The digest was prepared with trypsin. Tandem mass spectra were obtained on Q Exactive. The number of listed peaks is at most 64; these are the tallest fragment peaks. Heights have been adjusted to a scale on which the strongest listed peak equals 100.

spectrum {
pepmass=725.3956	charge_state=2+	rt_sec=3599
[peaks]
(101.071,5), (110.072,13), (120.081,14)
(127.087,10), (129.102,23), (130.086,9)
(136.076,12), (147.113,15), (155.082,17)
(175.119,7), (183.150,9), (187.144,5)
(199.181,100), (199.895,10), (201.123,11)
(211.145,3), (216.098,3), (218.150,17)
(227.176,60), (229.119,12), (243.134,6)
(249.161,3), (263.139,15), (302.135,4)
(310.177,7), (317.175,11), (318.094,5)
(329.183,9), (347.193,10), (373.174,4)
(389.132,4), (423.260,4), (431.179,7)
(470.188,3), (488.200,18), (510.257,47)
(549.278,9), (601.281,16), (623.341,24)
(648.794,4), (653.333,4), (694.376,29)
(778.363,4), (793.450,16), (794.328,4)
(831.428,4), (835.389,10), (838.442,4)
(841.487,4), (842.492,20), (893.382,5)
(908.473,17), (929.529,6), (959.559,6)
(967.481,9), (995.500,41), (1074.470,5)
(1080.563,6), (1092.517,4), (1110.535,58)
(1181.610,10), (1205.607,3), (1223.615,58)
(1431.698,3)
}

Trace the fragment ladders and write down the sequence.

The 2+ precursor ion, m/z 725.3956, has neutral mass 1448.777 Da.

We read the y series from the C-terminus, starting from water plus a proton (19.018):
y1 147.113: +128.095 = K
y2 218.150: +71.037 = A
y3 347.193: +129.043 = E
y4 510.257: +163.064 = Y
y5 623.341: +113.084 = L/I
y6 694.376: +71.035 = A
y7 793.450: +99.074 = V
y8 908.473: +115.023 = D
y9 995.500: +87.027 = S
y10 1110.535: +115.035 = D
y11 1223.615: +113.080 = L/I
Delta (MH+ - last y): 226.17 = possibly L/I + L/I

These steps get as far as <gap 226.17>LDSDVALYEAK, leaving the gaps open. Mass does not tell L from I, so L stands for either.

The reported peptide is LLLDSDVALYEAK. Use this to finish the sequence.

Gap 226.17 -> LL (226.168)
Peptide mass: 1448.776 Da (calculated).

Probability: 99%
Annotated peaks:
* 129.102 = y1-H2O
* 130.086 = y1-NH3
* 136.076 = Y immonium
* 147.113 = y1
* 199.181 = a2
* 201.123 = y2-NH3
* 218.150 = y2
* 227.176 = b2
* 229.119 = int. LD
* 302.135 = int. SDV
* 318.094 = int. DSD
* 329.183 = y3-H2O
* 347.193 = y3
* 373.174 = int. SDVA
* 431.179 = int. LDSD
* 510.257 = y4
* 623.341 = y5
* 694.376 = y6
* 793.450 = y7
* 908.473 = y8
* 995.500 = y9
* 1092.517 = y10-H2O
* 1110.535 = y10
* 1205.607 = y11-H2O
* 1223.615 = y11